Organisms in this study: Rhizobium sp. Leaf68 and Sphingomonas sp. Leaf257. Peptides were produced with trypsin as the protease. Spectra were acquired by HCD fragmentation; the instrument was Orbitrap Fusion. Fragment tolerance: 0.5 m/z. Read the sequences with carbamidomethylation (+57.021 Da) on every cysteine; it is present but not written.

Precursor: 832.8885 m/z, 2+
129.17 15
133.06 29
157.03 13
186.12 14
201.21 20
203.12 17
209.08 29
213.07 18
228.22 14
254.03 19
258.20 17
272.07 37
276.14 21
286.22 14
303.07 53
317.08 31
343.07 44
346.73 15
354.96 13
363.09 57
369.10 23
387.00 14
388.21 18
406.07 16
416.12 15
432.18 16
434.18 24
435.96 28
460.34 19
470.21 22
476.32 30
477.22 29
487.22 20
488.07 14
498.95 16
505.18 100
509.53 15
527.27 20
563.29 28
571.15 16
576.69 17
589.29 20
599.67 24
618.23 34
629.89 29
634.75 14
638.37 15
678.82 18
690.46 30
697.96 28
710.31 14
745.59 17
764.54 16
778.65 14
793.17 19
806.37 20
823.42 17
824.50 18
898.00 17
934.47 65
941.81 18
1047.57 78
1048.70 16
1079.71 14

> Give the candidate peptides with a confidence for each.
SDCAAILDETLAEEK
Est. probability: 99%

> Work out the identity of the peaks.
y1-H2O+ (129.17), b2+ (203.12), y2-H2O+ (258.20), y2+ (276.14), b3+ (363.09), y3-NH3+ (388.21), a4+ (406.07), b4-H2O+ (416.12), b4+ (434.18), y4+ (476.32), b5-H2O+ (487.22), b5+ (505.18), y5+ (589.29), b6+ (618.23), y6+ (690.46), y8+ (934.47), y9+ (1047.57), y9+ isotope (1048.70)

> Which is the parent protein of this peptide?
Ferritin-like domain-containing protein (N4G62_01625, A0ABU5LLC4, Sphingomonas sanguinis), residues 134 to 148; the same sequence is also encoded elsewhere (other genes: 4).

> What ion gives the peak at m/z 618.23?
The peak at m/z 618.23 is assigned to b6+, which represents the first 6 residues (SDCAAI), charge 1+.

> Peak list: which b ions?
b2, b3, b4, b5 and b6.

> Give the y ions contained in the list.
y2, y4, y5, y6, y8 and y9.